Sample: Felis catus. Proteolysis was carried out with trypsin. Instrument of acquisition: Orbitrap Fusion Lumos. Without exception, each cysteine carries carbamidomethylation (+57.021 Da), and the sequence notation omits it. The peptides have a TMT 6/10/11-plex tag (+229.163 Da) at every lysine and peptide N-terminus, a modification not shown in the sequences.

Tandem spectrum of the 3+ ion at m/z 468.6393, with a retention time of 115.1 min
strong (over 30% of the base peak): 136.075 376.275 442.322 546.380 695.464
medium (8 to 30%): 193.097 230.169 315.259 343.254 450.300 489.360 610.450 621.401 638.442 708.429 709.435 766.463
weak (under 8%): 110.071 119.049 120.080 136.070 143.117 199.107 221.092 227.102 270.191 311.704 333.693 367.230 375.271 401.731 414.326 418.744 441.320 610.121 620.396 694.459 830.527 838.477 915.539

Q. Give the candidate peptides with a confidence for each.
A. LVPVGYGIK - 99%

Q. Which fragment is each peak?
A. 136.08 -> Y immonium | 193.10 -> internal GY-CO | 221.09 -> internal GY | 230.17 -> cleaved tag | 315.26 -> a1 | 343.25 -> b1 | 376.28 -> y1 | 414.33 -> a2 | 442.32 -> b2 | 489.36 -> y2 | 546.38 -> y3 | 610.45 -> a4 | 638.44 -> b4 | 695.46 -> b5 | 766.46 -> y5

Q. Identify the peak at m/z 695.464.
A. m/z 695.464 is b5: the first 5 residues (LVPVG), charge 1+.

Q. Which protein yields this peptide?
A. Elongation factor 1-beta (EEF1B2, A0ABI7ZC41), residues 177 to 185.

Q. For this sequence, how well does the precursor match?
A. The error is +0.5 ppm relative to the theoretical m/z of 468.6391.